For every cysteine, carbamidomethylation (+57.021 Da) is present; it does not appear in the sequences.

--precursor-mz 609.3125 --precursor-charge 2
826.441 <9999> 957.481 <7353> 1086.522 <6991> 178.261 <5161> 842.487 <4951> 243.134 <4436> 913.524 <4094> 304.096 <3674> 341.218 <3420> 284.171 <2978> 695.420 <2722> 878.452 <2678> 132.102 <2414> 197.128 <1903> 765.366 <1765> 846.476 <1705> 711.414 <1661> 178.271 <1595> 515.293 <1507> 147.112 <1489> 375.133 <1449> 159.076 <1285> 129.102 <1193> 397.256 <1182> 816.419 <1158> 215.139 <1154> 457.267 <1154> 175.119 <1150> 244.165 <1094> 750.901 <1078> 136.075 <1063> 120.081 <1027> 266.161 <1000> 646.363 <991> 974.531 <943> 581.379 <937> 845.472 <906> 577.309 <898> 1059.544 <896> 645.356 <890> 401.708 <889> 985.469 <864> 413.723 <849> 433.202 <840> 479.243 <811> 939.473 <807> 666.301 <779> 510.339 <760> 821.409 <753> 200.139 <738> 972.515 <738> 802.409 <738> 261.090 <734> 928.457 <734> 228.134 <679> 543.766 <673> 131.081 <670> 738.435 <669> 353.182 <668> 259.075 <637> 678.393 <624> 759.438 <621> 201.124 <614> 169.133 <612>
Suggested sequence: TGSIRPVDMEI - confident, 99%
Molecular formula: C51H88N14O18S
Intensity explained: 37%
Cleavages seen: 7 of 10
Source protein: Growth arrest-specific protein 7 (GAS7, A0A2I3MEC7)
Protein positions: 466-476
Order taken from the database: T1-G2, I4-R5, P6-V7
Peak assignments:
826.441 <9999>[b8] 957.481 <7353>[b9] 1086.522 <6991>[b10] 178.261 <5161>[n/a] 842.487 <4951>[n/a] 243.134 <4436>[y2-H2O] 913.524 <4094>[n/a] 304.096 <3674>[n/a] 341.218 <3420>[n/a] 284.171 <2978>[n/a] 695.420 <2722>[n/a] 878.452 <2678>[n/a] 132.102 <2414>[y1] 197.128 <1903>[n/a] 765.366 <1765>[n/a] 846.476 <1705>[n/a] 711.414 <1661>[b7] 178.271 <1595>[n/a] 515.293 <1507>[b5] 147.112 <1489>[n/a] 375.133 <1449>[n/a] 159.076 <1285>[b2] 129.102 <1193>[n/a] 397.256 <1182>[n/a] 816.419 <1158>[n/a] 215.139 <1154>[n/a] 457.267 <1154>[n/a] 175.119 <1150>[n/a] 244.165 <1094>[n/a] 750.901 <1078>[n/a] 136.075 <1063>[n/a] 120.081 <1027>[n/a] 266.161 <1000>[n/a] 646.363 <991>[n/a] 974.531 <943>[n/a] 581.379 <937>[n/a] 845.472 <906>[n/a] 577.309 <898>[n/a] 1059.544 <896>[y9] 645.356 <890>[n/a] 401.708 <889>[n/a] 985.469 <864>[n/a] 413.723 <849>[b8^2] 433.202 <840>[n/a] 479.243 <811>[b9^2] 939.473 <807>[b9-H2O] 666.301 <779>[n/a] 510.339 <760>[n/a] 821.409 <753>[n/a] 200.139 <738>[n/a] 972.515 <738>[y8] 802.409 <738>[n/a] 261.090 <734>[n/a] 928.457 <734>[n/a] 228.134 <679>[n/a] 543.766 <673>[b10^2] 131.081 <670>[a2] 738.435 <669>[n/a] 353.182 <668>[n/a] 259.075 <637>[n/a] 678.393 <624>[n/a] 759.438 <621>[n/a] 201.124 <614>[n/a] 169.133 <612>[n/a]

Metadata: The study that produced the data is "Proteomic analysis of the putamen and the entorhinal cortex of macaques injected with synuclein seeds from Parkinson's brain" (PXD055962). Putamen and entorhinal cortex patches lysed in RIPA; 5 µg protein short SDS-PAGE, in-gel trypsin digestion, peptide extraction; label-free LC-MS/MS on Orbitrap Fusion Lumos. Conditions of this sample: organism: Papio (baboon). Digestion: trypsin. Instrument: Orbitrap Fusion Lumos; fragmentation: HCD.